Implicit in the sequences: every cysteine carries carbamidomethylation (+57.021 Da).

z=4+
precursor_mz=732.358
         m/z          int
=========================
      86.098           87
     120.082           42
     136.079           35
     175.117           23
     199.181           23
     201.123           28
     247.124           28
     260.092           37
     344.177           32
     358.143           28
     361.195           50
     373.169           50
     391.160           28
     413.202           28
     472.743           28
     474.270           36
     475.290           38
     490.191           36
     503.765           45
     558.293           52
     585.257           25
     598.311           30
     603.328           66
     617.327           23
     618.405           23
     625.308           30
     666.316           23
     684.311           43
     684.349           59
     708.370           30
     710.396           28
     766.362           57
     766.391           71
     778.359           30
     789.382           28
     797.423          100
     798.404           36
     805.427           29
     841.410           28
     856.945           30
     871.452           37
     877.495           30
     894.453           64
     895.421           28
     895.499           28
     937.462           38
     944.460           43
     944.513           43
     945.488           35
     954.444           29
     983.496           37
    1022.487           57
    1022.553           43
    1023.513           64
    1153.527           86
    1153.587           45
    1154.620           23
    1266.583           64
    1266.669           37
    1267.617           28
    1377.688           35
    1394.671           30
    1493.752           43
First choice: DKEPDVLFVGDSMVQLMQQYEIWR
Estimated confidence: very strong, 99%
Mods: none; Calculated monoisotopic mass: 2925.4041 Da; Explained intensity: 38%; Backbone bonds with an ion: 14 of 23; Source protein: Platelet-activating factor acetylhydrolase IB subunit alpha2 (PAFAH1B2, P68402); Protein positions: 37-60; Taxon: Homo sapiens; Observed mass: 2925.403 Da
Peak assignments: 86.098 is imm L/I; 120.082 is imm F; 175.117 is y(1); 344.177 is y(2)-NH3; 361.195 is y(2); 373.169 is b(3); 472.743 is b(8) 2+; 474.270 is y(3); 585.257 is b(5); 603.328 is y(4); 625.308 is y(9)-NH3 2+; 666.316 is b(6)-H2O; 684.311 is b(6); 766.391 is y(5); 894.453 is y(6); 944.460 is b(8); 1022.487 is y(7); 1153.527 is y(8); 1377.688 is y(10)-NH3; 1394.671 is y(10); 1493.752 is y(11)

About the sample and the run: Derived from Homo sapiens. The sample: material: induced pluripotent stem cells; strain: 32R1-P32. The proteins underwent trypsin digestion. Tandem mass spectra were obtained on TripleTOF 5600.